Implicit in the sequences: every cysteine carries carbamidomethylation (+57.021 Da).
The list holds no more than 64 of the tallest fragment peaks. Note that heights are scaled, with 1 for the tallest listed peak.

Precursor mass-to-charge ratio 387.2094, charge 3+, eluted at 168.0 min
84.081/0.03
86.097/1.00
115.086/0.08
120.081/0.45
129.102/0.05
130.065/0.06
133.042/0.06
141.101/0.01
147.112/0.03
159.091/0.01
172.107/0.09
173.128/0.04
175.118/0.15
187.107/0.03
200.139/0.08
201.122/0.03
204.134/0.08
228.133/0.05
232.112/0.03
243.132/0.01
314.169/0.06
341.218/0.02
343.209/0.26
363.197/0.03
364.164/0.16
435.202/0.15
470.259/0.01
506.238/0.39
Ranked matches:
1) NLLEAIAACGK (confident)
Elemental formula: C49H86N14O16S; Calculated mass: 1158.6067 Da; Share of listed intensity explained: 64%; Cleavages seen: 8 of 10; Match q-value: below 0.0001; Source protein: Oxidoreductase Rmd (rmd, Q88LX7); Protein's organism: Pseudomonas putida; Precursor neutral mass: 1158.606 Da; Order taken from the database: N1-L2, A5-I6
Assigned peaks: imm. K-NH3 (84.081), imm. L/I (86.097), y_1-H2O+ (129.102), imm. C(cam) (133.042), y_1+ (147.112), y_2-NH3+ (187.107), a_2+ (200.139), y_2+ (204.134), b_2+ (228.133), internal LE (243.132), internal LEA (314.169), b_3+ (341.218), y_3+ (364.164), y_4+ (435.202), b_4+ (470.259), y_5+ (506.238)

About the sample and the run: Sample: Pseudomonas putida KT2440. Experimental condition: strain: PaW85 (KT2440 isogenic); material: whole cells; genotype: rluA deletion; medium: M9 glucose + casamino acids; time: mid-log phase. The peptides come from proteins digested with trypsin. The mass spectrometer used for acquisition was LTQ Orbitrap XL.